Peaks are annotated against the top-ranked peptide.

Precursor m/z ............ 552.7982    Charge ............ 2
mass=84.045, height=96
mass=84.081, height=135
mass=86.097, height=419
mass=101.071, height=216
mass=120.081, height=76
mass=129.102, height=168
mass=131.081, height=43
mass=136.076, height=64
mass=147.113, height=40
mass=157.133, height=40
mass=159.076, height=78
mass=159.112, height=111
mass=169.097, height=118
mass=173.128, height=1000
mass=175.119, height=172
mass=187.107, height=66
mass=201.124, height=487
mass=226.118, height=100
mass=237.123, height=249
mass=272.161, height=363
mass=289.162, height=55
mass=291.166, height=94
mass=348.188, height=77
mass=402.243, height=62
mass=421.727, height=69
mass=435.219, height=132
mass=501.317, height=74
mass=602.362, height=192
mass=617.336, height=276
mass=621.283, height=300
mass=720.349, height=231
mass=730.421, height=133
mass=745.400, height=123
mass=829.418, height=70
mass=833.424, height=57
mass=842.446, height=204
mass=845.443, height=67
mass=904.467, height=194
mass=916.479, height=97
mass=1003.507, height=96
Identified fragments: 147.113 (y(1) +K); 291.166 (y(3) +SG); 348.188 (y(4) +G); 435.219 (y(5) +S); 621.283 (y(7) +GE); 720.349 (y(8) +V); 904.467 (y(10) +AL); 201.124 (b(2) +TV); 272.161 (b(3) +A); 129.102 (y(1)-18); 187.107 (y(2)-17); 173.128 (a(2)); 84.045 (immonium E-18); 84.081 (immonium K-17); 86.097 (immonium L/I)
Candidate peptides:
* TVALVGESGSGK (99%)
Error: -0.4 ppm
Intensity explained: 57%
Cleavages seen: 8 of 11
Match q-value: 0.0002
Order not shown by the fragments: T1-V2, G6-E7, S10-G11

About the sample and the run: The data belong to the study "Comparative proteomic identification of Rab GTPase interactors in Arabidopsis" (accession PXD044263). The specimen is from Arabidopsis thaliana. Sample conditions: strain: Col-0; material: roots; treatment: naphthyl acetic acid; dose: 5 µM; time: 3 days after treatment (17 days growth); medium: 0.3x Murashige and Skoog, 1% sucrose, liquid; extract: anti-GFP co-immunoprecipitation of crosslinked microsomes. The protein sample was treated with trypsin for digestion. Acquisition was done on Q Exactive.